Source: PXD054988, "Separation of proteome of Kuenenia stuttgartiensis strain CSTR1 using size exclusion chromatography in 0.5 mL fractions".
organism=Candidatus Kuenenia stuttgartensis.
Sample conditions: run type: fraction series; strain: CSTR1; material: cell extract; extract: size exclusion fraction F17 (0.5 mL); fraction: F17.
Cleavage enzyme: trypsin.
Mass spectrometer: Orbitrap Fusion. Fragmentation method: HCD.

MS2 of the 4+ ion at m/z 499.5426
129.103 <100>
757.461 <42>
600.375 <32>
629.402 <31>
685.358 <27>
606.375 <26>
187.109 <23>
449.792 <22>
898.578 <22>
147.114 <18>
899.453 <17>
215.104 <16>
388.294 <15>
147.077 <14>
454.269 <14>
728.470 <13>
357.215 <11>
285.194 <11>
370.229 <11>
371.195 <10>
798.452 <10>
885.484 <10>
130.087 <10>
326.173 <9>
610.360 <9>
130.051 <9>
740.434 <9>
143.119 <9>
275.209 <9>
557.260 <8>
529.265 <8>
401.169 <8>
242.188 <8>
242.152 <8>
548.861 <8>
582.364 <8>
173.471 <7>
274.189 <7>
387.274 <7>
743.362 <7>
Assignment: (cam)-VKVGDEVDVVGIKPDIKK
Chance of being right: 0.70
Next best: another sequence or form 0.30
Neutral mass: 1994.141 Da
Annotated peaks: 129.103 a(1) | 600.375 y(5) | 685.358 b(6) | 606.375 y(11)^2+ | 187.109 int VD-CO | 449.792 y(8)^2+ | 898.578 y(8) | 147.114 y(1) | 899.453 b(8) | 215.104 int VD | 388.294 y(3) | 454.269 int IKPD | 728.470 y(6) | 357.215 int DIK | 285.194 b(2) | 371.195 int DVVG | 130.087 y(1)-NH3 | 326.173 int PDI | 275.209 y(2) | 401.169 int VGDE | 242.188 int IK | 548.861 y(10)^2+ | 582.364 y(5)-H2O